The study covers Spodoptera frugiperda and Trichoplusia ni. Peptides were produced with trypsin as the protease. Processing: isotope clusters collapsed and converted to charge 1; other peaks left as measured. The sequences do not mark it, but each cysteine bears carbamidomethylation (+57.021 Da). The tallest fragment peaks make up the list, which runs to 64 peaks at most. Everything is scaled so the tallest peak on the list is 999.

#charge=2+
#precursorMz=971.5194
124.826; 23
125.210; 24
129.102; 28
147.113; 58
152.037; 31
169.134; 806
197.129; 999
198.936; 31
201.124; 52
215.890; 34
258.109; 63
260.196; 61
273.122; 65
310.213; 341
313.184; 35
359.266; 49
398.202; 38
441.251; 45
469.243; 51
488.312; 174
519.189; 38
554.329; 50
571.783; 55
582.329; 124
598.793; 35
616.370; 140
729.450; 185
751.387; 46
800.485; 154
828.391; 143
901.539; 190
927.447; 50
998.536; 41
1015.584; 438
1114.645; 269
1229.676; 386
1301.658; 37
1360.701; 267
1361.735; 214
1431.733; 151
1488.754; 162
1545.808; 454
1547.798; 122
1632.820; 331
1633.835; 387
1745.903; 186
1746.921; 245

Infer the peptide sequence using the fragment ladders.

From precursor m/z 971.5194 and charge 2+, the neutral mass comes to 1941.024 Da.

The y series goes from the C-terminus, and its starting value is water plus a proton (19.018):
y1 147.113: +128.095 = K
y2 260.196: +113.083 = L/I
y3 359.266: +99.070 = V
y4 488.312: +129.046 = E
y5 616.370: +128.058 = Q
y6 729.450: +113.080 = L/I
y7 800.485: +71.035 = A
y8 901.539: +101.054 = T
y9 1015.584: +114.045 = N
y10 1114.645: +99.061 = V
y11 1229.676: +115.031 = D
y12 1360.701: +131.025 = M
y13 1431.733: +71.032 = A
y14 1488.754: +57.021 = G
y16 1632.820: +144.066 = a gap that could be G + S
y17 1745.903: +113.083 = L/I
Step from the last y ion to MH+: 196.13 = a gap that could be P + V

The b series is read from the N-terminus and starts from a proton (1.007):
b2 197.129: +196.122 = a gap that could be P + V
b3 310.213: +113.084 = L/I
b ion 582.329: +272.116 = a gap, not read here
b ion 828.391: +246.062 = a gap that could be D + M
b ion 927.447: +99.056 = V

Reading, N- to C-terminus: <196.122>L<144.066>GAMDVNTALQEVLK (unresolved stretches are given as masses). Leu and Ile weigh the same, so both are written L.

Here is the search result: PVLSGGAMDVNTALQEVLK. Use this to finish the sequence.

PV weighs 196.121, for the gap of 196.122.
SG weighs 144.053, for the gap of 144.066.
Total: 1941.024 Da calculated, 1941.024 Da from the precursor.

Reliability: 99%
Ions assigned:
y1-H2O: 129.102
y1: 147.113
a2: 169.134
b2: 197.129
int(LS): 201.124
int(QE): 258.109
y2: 260.196
int(SGGA): 273.122
b3: 310.213
y3: 359.266
y4: 488.312
a7: 554.329
b7: 582.329
y5: 616.370
y6: 729.450
y7: 800.485
b9: 828.391
y8: 901.539
b10: 927.447
y9-NH3: 998.536
y9: 1015.584
y10: 1114.645
y11: 1229.676
y12: 1360.701
y13: 1431.733
y14: 1488.754
y15: 1545.808
y16: 1632.820
y16 iso1: 1633.835
y17: 1745.903
y17 iso1: 1746.921